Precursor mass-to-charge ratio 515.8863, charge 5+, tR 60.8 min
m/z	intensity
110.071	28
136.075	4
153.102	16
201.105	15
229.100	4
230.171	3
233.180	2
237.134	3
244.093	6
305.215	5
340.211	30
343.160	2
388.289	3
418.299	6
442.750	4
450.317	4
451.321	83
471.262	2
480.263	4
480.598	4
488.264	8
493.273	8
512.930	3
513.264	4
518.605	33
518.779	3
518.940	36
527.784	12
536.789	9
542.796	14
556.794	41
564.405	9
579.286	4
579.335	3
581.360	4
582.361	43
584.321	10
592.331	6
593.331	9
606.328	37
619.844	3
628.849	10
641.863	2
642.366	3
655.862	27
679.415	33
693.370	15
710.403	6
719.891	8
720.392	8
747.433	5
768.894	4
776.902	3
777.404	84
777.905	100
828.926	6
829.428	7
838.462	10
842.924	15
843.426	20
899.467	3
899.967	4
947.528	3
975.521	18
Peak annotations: 110.071: imm(H), 136.075: imm(Y), 201.105: internal PM-CO, 229.100: internal PM, 237.134: internal HV, 244.093: internal QD, 305.215: tag ion, 340.211: y3++, 343.160: internal VQD, 418.299: b1, 451.321: y1, 480.263: b9+++, 480.598: b9+++ 13C, 488.264: b5++, 518.605: b10+++, 518.940: b10+++ 13C, 556.794: b6++, 581.360: b2, 582.361: y2, 606.328: b7++, 655.862: b8++, 679.415: y3, 710.403: b3, 719.891: b9++, 720.392: b9++ 13C, 768.894: b10-NH3++, 777.404: b10++, 777.905: b10++ 13C, 838.462: b4, 842.924: b11++, 843.426: b11++ 13C, 899.467: b12++, 899.967: b12++ 13C, 947.528: a5, 975.521: b5
Candidates:
  [+304.2071]-LYEQHHVVQDMLVPMK[+304.2071]: 99%
Chemical formula: C104[13C]14H189N25[15N]4O30S2 | Theoretical neutral mass: 2574.3948 Da | Error: +0.1 ppm | Matched intensity: 80% | Cleavages seen: 15 of 15 | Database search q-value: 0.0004 | Protein match: Delta(24)-sterol reductase (DHCR24, Q15392) | Organism: Homo sapiens | Stretches of unproven order: none

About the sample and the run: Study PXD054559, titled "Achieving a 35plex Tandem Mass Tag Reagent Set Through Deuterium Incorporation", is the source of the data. organism=Homo sapiens. The sample: material: cells. The protease here was trypsin. Fragmentation method: HCD.